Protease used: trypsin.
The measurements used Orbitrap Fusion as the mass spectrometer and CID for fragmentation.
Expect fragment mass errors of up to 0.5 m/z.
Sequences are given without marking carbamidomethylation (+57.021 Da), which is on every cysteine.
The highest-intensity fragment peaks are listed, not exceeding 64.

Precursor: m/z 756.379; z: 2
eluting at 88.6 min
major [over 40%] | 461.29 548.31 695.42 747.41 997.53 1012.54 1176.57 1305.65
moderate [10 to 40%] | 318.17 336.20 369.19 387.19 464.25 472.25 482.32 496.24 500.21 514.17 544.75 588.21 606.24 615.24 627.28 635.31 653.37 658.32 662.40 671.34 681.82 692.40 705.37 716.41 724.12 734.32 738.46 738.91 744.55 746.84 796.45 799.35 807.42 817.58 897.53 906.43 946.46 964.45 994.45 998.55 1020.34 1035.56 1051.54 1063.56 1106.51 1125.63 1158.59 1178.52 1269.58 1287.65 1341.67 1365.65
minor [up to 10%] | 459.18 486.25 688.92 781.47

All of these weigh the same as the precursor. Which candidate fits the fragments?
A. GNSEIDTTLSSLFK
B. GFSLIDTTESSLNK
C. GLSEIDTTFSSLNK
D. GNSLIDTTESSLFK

C: GLSEIDTTFSSLNK. Matched b and y ion counts: 3 for A, 7 for B, 17 for C and 4 for D.

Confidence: 0.99
What each peak is: y(4) at 461.29, y(5) at 548.31, y(6) at 695.42, y(7) at 796.45, y(8) at 897.53, y(9) at 1012.54, y(10) at 1125.63, y(12) at 1341.67, y(12) 2+ at 671.34, b(4) at 387.19, b(5) at 500.21, b(6) at 615.24, b(7) at 716.41, b(9) at 964.45, b(10) at 1051.54, b(13) at 1365.65, b(4)-H2O at 369.19, b(5)-H2O at 482.32, b(8)-H2O at 799.35, b(9)-H2O at 946.46, a(5) at 472.25, p-H2O 2+ at 747.41